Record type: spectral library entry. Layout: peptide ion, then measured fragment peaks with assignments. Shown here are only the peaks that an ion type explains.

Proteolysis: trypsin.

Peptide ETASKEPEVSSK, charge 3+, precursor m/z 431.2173
102.055 ... 254 [a1]
129.102 ... 1000 [y1-H2O]
130.086 ... 247 [y1-NH3]
131.082 ... 57 [int(AS-CO)]
147.113 ... 318 [y1]
159.077 ... 42 [int(AS)]
199.108 ... 73 [int(EP-CO)]
203.102 ... 63 [a2]
213.087 ... 113 [b2-H2O]
216.134 ... 295 [y2-H2O]
227.102 ... 117 [int(EP)]
234.145 ... 186 [y2]
240.134 ... 51 [int(KE-H2O)]
258.144 ... 48 [int(KE)]
287.171 ... 44 [int(ASK)]
303.166 ... 40 [y3-H2O]
321.177 ... 424 [y3]
323.674 ... 135 [y6++]
326.170 ... 48 [int(PEV)]
327.167 ... 44 [int(SKE-H2O)]
345.177 ... 130 [int(SKE)]
416.215 ... 83 [int(ASKE)]
420.246 ... 305 [y4]
452.246 ... 65 [y8++]
486.753 ... 86 [y9-H2O++]
495.760 ... 109 [y9++]
522.275 ... 140 [y10-H2O++]
531.277 ... 231 [y10++]
549.286 ... 95 [y5]
628.292 ... 217 [b6-H2O]
646.341 ... 453 [y6]
757.371 ... 113 [y7-H2O]
775.383 ... 149 [y7]
854.386 ... 38 [b8-H2O]
Match confidence: 99%

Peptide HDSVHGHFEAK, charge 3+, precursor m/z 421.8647
110.074 ... 1000 [imm H]
218.148 ... 850 [y2]
253.092 ... 214 [b2]
308.140 ... 364 [b6-H2O++]
385.669 ... 650 [b7++]
523.725 ... 513 [b9++]
631.311 ... 201 [y5]
688.347 ... 700 [y6]
742.331 ... 650 [a7]
752.335 ... 152 [b7-H2O]
770.341 ... 100 [b7]
825.412 ... 350 [y7]
917.397 ... 313 [b8]
Match confidence: 99%

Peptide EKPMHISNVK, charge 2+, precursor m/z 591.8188
84.081 ... 144 [imm K-NH3]
102.054 ... 31 [a1]
110.071 ... 77 [imm H]
129.102 ... 1000 [y1-H2O]
130.086 ... 71 [y1-NH3]
147.113 ... 163 [y1]
201.106 ... 77 [int(PM-CO)]
223.155 ... 14 [int(HI-CO)]
229.100 ... 48 [int(PM)]
240.134 ... 541 [b2-H2O]
246.181 ... 35 [y2]
251.151 ... 63 [int(HI)]
258.145 ... 35 [b2]
269.107 ... 11 [int(MH)]
349.203 ... 135 [y6++]
366.158 ... 79 [int(PMH)]
414.724 ... 54 [y7++]
430.227 ... 11 [y4-NH3]
447.255 ... 141 [y4]
454.243 ... 38 [y8-H2O++]
460.225 ... 10 [b8-H2O++]
463.249 ... 529 [y8++]
479.242 ... 37 [int(PMHI)]
527.298 ... 60 [y9++]
560.338 ... 117 [y5]
582.812 ... 184 [precursor-H2O++]
680.320 ... 65 [int(PMHISN)]
697.399 ... 208 [y6]
718.367 ... 14 [b6-H2O]
828.440 ... 66 [y7]
907.480 ... 15 [y8-H2O]
908.467 ... 28 [y8-NH3]
919.438 ... 11 [b8-H2O]
925.492 ... 578 [y8]
1018.506 ... 15 [b9-H2O]
Match confidence: 99%